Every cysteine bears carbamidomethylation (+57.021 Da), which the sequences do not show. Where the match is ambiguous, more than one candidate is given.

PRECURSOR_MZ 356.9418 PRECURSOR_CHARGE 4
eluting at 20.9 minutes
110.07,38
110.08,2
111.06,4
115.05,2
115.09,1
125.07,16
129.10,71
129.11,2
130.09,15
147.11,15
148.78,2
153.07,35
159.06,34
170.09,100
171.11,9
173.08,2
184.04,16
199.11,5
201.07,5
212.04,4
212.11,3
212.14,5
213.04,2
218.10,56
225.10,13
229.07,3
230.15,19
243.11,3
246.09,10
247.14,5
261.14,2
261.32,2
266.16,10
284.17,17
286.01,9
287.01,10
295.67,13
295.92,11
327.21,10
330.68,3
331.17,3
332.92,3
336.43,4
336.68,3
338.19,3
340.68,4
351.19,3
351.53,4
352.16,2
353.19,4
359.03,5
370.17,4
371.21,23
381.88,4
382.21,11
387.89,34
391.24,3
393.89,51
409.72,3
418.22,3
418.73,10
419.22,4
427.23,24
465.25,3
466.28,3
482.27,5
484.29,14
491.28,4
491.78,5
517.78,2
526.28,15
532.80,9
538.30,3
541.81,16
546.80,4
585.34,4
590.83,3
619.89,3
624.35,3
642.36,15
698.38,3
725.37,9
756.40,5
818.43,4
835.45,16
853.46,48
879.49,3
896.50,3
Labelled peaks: 129.10 [y1-H2O], 218.10 [a2], 393.89 [y11^3], 853.46 [y8], 110.07 [Imm-H], 427.23 [y8^2], 371.21 [y3], 230.15 [TK internal], 284.17 [y2], 835.45 [y8-H2O], 541.81 [y10^2], 642.36 [y6], 130.09 [y1-NH3], 147.11 [y1], 484.29 [y4], 295.67 [y11^4], 225.10 [SH internal], 295.92 [y11^4 iso1], 327.21 [PTK internal], 266.16 [y2-H2O], 246.09 [b2], 171.11 [PT-CO internal], 532.80 [y10-H2O^2], 212.14 [TK-H2O internal], 491.78 [y9^2 iso1], 756.40 [y7], 199.11 [PT internal], 482.27 [y9-H2O^2], 491.28 [y9^2], 585.34 [y5], 353.19 [y3-H2O], 370.17 [PNGT internal], 418.22 [y8-H2O^2], 212.11 [PN internal], 466.28 [y4-H2O], 338.19 [LSH internal], 229.07 [b2-NH3], 624.35 [y6-H2O], 538.30 [PTKPN internal]
What it could be:
#1 NMPTKPNGTLSHK | 0.99
Formula: C60H101N19O19S | Mass error: +9.7 ppm | Intensity explained: 59% | From protein: Serine/threonine-protein kinase MAK (MAK, P20794) | Position in protein: 378-390 | Taxon: Homo sapiens | Order not fixed by the main ion series: N1-M2

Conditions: The sample originates from Homo sapiens. Peptides were generated by digestion with trypsin. The spectra were recorded with HCD fragmentation.